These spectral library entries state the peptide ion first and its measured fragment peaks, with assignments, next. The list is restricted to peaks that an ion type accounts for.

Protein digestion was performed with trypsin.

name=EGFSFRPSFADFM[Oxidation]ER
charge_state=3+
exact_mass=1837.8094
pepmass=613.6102
120.081 <999> [immonium F] 158.092 <31> [y1-NH3] 159.076 <50> [a2] 169.061 <64> [b2-H2O] 175.119 <147> [y1] 187.071 <59> [b2]
207.113 <106> [int. FS-CO] 235.107 <67> [int. FS] 304.165 <30> [y2] 387.198 <27> [y3-CH4SO] 391.208 <39> [int. SFR] 451.198 <36> [y3]
534.267 <161> [y4-CH4SO] 598.264 <86> [y4] 604.299 <60> [y10-CH4SO 2+] 636.299 <31> [y10 2+] 649.291 <127> [y5-CH4SO] 706.334 <66> [b6-H2O]
713.292 <79> [y5] 720.329 <77> [y6-CH4SO] 721.345 <232> [y12-CH4SO 2+] 753.346 <96> [y12 2+] 784.322 <55> [y6] 821.397 <27> [b7]
890.416 <84> [b8-H2O] 908.426 <56> [b8] 1037.483 <34> [b9-H2O]
END
Reliability: near certain